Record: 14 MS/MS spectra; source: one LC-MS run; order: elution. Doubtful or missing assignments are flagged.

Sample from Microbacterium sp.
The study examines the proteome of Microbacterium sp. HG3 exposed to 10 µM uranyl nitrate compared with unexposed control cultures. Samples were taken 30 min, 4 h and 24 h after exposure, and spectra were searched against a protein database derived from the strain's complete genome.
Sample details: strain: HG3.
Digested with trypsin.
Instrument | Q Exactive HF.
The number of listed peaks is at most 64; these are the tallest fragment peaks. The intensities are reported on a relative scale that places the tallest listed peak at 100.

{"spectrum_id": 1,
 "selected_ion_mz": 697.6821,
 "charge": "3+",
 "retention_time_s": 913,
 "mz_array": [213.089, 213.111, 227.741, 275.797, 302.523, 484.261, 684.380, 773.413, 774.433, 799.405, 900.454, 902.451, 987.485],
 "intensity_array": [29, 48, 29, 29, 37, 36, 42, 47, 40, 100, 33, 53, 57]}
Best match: RLISSTDETTSTDTVTHAR [90%]
Backbone bonds with an ion: 7 of 18
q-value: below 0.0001
Observed mass: 2090.024 Da
Fragment matches: y7 799.41, y9 987.49, b8 902.45, b7 773.41, y6 684.38, y4 484.26, y8 900.45

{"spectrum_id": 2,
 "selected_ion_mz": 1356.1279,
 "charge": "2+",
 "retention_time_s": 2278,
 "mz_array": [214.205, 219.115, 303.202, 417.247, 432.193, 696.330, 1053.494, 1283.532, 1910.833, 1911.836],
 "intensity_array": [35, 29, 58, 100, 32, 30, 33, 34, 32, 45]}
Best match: M(ox)VGQLQKGEEVDVNDTEQYDNGVK [60%]; or something unlisted [40%]
Observed mass: 2710.241 Da
Fragment matches: y4 417.25, y3 303.20, y17 isotope 1911.84, y9 1053.49, b4 432.19, y17 1910.83, a2 219.12

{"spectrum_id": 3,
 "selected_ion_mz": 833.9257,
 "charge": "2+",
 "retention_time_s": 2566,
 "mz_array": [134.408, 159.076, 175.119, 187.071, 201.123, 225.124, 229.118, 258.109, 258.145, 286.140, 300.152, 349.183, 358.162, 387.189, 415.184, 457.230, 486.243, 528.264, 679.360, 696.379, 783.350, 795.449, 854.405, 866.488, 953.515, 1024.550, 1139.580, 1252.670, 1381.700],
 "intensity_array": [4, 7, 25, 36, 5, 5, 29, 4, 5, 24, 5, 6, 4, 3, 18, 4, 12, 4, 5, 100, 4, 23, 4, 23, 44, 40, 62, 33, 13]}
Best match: GEVELDASAVPLHSSR [99%]
Backbone bonds with an ion: 12 of 15
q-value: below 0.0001
Observed mass: 1665.837 Da
Fragment matches: y6 696.38, y11 1139.58, y9 953.52, y10 1024.55, b2 187.07, y12 1252.67, int(EV) 229.12, y1 175.12, b3 286.14, y8 866.49, y7 795.45, b4 415.18, y13 1381.70, y4 486.24, a2 159.08, y3 349.18, int(EV-CO) 201.12, a3 258.15, y6-NH3 679.36, b5 528.26, int(VELD) 457.23, int(EVE) 358.16, b8-H2O 783.35, a4 387.19

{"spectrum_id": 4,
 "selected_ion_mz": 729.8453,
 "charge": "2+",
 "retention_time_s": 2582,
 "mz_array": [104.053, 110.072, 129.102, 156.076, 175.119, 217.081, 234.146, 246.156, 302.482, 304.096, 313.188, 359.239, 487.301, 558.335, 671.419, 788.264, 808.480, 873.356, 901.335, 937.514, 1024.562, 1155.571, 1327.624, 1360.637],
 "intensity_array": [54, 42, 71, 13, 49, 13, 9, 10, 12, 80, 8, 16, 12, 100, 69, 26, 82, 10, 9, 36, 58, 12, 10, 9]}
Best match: MGDMSEHIAQLAR [98%]
Backbone bonds with an ion: 11 of 12
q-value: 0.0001
Observed mass: 1457.676 Da
Fragment matches: y5 558.34, y7 808.48, b3 304.10, y6 671.42, y9 1024.56, imm. M 104.05, y1 175.12, imm. H 110.07, y8 937.51, b7 788.26, y3 359.24, int(SE) 217.08, y4 487.30, y10 1155.57, y2 246.16, y12 1327.62, int(IAQ) 313.19

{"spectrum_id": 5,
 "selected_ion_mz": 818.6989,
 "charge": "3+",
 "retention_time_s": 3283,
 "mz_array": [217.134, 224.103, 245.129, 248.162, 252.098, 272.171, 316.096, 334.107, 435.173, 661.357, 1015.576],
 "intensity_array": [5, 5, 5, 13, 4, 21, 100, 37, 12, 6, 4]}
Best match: EGM(ox)FPPIVM(ox)DEERDDEGNITK [60%]; or something unlisted [40%]
Observed mass: 2453.075 Da
Fragment matches: b3-H2O 316.10, b3 334.11, y2 248.16, y6 661.36, int(FP-CO) 217.13, int(FP) 245.13

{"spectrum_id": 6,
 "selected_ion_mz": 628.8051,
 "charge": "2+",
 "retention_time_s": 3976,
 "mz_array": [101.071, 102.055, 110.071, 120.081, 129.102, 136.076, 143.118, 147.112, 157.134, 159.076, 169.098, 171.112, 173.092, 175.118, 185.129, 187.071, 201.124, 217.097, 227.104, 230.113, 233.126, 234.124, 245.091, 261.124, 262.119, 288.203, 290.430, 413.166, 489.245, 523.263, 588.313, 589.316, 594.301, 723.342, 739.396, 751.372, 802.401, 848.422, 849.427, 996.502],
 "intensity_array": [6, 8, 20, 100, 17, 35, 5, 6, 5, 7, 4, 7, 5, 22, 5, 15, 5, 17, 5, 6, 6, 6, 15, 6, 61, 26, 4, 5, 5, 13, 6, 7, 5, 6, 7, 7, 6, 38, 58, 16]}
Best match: FNFPYVEQGR [99%]
Backbone bonds with an ion: 6 of 9
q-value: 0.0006
Observed mass: 1255.596 Da
Fragment matches: imm. F 120.08, b2 262.12, y7 848.42, imm. Y 136.08, y1 175.12, b2-NH3 245.09, imm. E 102.06, y6 751.37, imm. Q 101.07, y5 588.31, a2 234.12, int(PY-CO) 233.13, int(PY) 261.12, y4 489.25

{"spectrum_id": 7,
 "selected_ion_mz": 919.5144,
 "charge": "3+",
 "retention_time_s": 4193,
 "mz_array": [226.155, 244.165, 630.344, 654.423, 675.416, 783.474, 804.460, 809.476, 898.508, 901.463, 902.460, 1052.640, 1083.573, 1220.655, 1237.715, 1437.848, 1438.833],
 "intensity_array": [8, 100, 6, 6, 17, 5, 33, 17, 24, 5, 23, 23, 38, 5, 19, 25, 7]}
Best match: RATLLVEDGQHVTVGQPILVGTLDPK [90%]
Backbone bonds with an ion: 11 of 25
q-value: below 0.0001
Observed mass: 2755.521 Da
Fragment matches: y2 244.17, b10 1083.57, y14 1437.85, b8 898.51, y10 1052.64, y12 1237.72, y2-H2O 226.16, b6 654.42, y6 630.34, b7 783.47, b17++ 901.46, b11 1220.66

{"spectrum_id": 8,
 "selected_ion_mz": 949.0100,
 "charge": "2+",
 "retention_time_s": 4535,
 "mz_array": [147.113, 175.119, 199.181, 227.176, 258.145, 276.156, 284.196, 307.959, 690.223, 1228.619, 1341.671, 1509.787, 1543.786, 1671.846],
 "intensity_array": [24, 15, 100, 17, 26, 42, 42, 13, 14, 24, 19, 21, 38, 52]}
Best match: LIGATTLNEYREFIEK [90%]
Backbone bonds with an ion: 4 of 15
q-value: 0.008
Observed mass: 1896.005 Da
Fragment matches: a2 199.18, y2 276.16, b3 284.20, y2-H2O 258.15, y1 147.11, b2 227.18

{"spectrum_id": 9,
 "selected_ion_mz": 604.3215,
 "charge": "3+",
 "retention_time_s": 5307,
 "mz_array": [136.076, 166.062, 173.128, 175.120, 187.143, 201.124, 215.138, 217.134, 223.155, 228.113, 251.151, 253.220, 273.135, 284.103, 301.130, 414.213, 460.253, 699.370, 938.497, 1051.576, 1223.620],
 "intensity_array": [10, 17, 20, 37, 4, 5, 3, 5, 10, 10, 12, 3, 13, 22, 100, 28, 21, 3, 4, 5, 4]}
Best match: YHLPDLDRLLDAVDR [90%]
Backbone bonds with an ion: 4 of 14
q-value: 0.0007
Observed mass: 1809.943 Da
Fragment matches: b2 301.13, y1 175.12, b3 414.21, y4 460.25, a2 273.14, int(HL) 251.15, imm. Y 136.08, int(HL-CO) 223.16, y12++ 699.37

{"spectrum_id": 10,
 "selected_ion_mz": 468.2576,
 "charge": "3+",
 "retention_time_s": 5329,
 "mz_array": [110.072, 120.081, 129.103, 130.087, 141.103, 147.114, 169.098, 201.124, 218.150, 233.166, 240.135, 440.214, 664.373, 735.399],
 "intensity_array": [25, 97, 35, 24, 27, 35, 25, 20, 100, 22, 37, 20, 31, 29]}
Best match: AGSIELPAALFDAK [90%]
Backbone bonds with an ion: 4 of 13
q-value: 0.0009
Observed mass: 1401.751 Da
Fragment matches: y2 218.15, imm. F 120.08, int(PAA) 240.14, y1 147.11, y1-H2O 129.10, y6 664.37, y7 735.40, int(PA-CO) 141.10, int(PA) 169.10, y1-NH3 130.09, b5-H2O 440.21, y2-NH3 201.12

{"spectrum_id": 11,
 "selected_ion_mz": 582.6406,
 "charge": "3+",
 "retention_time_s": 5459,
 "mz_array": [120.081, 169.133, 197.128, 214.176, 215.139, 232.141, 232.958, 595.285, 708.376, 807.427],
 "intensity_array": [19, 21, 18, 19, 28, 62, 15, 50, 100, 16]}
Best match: ELASVIDNPVITFDGR [90%]
Backbone bonds with an ion: 4 of 15
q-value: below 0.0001
Observed mass: 1744.900 Da
Fragment matches: y6 708.38, y2 232.14, y5 595.29, a2 215.14, int(PV-CO) 169.13, imm. F 120.08, int(PV) 197.13, y7 807.43

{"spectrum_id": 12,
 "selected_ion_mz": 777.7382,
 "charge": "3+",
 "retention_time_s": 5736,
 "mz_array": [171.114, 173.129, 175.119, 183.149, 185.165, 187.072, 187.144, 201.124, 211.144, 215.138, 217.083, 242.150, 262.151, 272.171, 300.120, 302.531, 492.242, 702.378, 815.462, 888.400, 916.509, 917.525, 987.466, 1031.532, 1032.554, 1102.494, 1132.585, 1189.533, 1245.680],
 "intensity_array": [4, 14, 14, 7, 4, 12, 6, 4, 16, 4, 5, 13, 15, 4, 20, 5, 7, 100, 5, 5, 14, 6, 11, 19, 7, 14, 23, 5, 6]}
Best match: LQDSSIDEVVITDTIPLTESR [99%]
Backbone bonds with an ion: 12 of 20
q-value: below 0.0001
Observed mass: 2330.193 Da
Fragment matches: y6 702.38, y10 1132.59, y9 1031.53, int(IP) 211.14, y2 262.15, y1 175.12, int(SI-CO) 173.13, y8 916.51, b2 242.15, b9 987.47, int(IP-CO) 183.15, y4 492.24, y11 1245.68, int(IT-CO) 187.14, y7 815.46, int(TD) 217.08, b8 888.40, int(SI) 201.12, int(IT) 215.14

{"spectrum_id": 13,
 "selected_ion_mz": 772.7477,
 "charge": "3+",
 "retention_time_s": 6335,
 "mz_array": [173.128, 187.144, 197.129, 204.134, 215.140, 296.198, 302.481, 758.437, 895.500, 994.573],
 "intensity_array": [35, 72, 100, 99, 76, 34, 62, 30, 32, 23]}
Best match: LTVSTGYGVAELMVHGAVDLVGK [60%]; or something unlisted [40%]
Observed mass: 2315.221 Da
Fragment matches: b2-H2O 197.13, y2 204.13, b2 215.14, a2 187.14, b3-H2O 296.20, y9 895.50, y8 758.44, y10 994.57

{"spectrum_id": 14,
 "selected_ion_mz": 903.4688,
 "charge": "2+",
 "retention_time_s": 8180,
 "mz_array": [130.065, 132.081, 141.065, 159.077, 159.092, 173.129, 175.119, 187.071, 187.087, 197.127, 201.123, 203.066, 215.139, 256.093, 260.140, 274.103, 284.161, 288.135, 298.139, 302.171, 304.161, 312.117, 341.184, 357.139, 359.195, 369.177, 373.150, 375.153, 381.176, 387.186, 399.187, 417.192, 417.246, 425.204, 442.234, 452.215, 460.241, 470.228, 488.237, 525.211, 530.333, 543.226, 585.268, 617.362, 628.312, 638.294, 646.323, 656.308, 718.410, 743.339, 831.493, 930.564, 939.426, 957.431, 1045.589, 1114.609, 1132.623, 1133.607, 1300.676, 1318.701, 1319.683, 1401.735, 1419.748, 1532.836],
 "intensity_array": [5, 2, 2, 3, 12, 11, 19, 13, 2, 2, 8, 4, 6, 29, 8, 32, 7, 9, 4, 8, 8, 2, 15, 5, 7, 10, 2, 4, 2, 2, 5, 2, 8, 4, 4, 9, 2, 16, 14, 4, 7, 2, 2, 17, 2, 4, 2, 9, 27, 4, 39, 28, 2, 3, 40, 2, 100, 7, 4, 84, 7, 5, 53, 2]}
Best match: ADSLTWSDVLTSLLER [99%]
Backbone bonds with an ion: 14 of 15
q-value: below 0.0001
Observed mass: 1804.923 Da
Fragment matches: y10 1132.62, y11 1318.70, y12 1419.75, y9 1045.59, y7 831.49, b3 274.10, b3-H2O 256.09, y8 930.56, y6 718.41, y1 175.12, y5 617.36, b5-H2O 470.23, b5 488.24, b2 187.07, imm. W 159.09, int(SL-CO) 173.13, b4-H2O 369.18, b6-H2O 656.31, int(TW) 288.14, int(SLT) 302.17, y2 304.16, int(TW-CO) 260.14, y3 417.25, int(SL) 201.12, a4 359.20, y4 530.33, int(SLT-H2O) 284.16, int(LT) 215.14, y12-H2O 1401.74, b7-H2O 743.34, int(DS) 203.07, b9-H2O 957.43, a2 159.08, b4 387.19, a5 460.24, y13 1532.84, y10-H2O 1114.61, int(LT-H2O) 197.13